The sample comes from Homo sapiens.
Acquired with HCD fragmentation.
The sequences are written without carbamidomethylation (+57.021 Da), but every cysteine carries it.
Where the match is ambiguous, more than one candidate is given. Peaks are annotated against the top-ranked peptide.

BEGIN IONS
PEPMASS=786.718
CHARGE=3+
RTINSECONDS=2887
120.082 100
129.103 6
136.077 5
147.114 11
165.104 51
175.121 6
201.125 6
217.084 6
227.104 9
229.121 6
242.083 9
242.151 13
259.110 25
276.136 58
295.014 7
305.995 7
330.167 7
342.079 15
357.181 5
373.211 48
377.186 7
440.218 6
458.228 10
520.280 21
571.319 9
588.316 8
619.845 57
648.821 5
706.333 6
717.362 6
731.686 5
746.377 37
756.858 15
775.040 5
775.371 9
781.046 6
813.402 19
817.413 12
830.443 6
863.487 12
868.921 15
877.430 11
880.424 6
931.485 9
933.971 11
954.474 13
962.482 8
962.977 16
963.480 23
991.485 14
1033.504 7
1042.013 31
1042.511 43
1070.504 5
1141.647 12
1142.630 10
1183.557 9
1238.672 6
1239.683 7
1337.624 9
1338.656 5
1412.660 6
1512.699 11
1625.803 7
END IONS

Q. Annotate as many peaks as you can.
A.
y(1) +K 147.114
y(3) +PE 373.211
y(4) +F 520.280
y(6) +PE 746.377
y(7) +A 817.413
y(8) +H 954.474
y(10) +ND 1183.557
y(11) 2+ +I 648.821
y(12) 2+ +D 706.333
y(13) +T 1512.699
y(13) 2+ 756.858
y(14) +L 1625.803
y(14) 2+ 813.402
y(15) 2+ +Q 877.430
y(16) 2+ +L 933.971
y(17) 2+ +D 991.485
b(2) +FQ 276.136
b(3) +T 377.186
y(1)-H2O 129.103
y(15)-NH3 2+ 868.921
y(18)-NH3 2+ 1033.504
b(2)-NH3 259.110
precursor-NH3 3+ 781.046
int DL-CO 201.125
int TD 217.084
int PE 227.104
int DL 229.121
int LQ 242.151
int TDL 330.167
int DLQ 357.181
int QTDL 458.228
imm. F 120.082

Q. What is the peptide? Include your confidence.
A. FQTDLQLTDINDHAPEFPEK (0.99)

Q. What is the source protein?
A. Protocadherin beta-5 (PCDHB5, Q9Y5E4), residues 117 to 136.

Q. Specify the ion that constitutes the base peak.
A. That peak, m/z 120.082, is imm. F: the immonium ion of phenylalanine.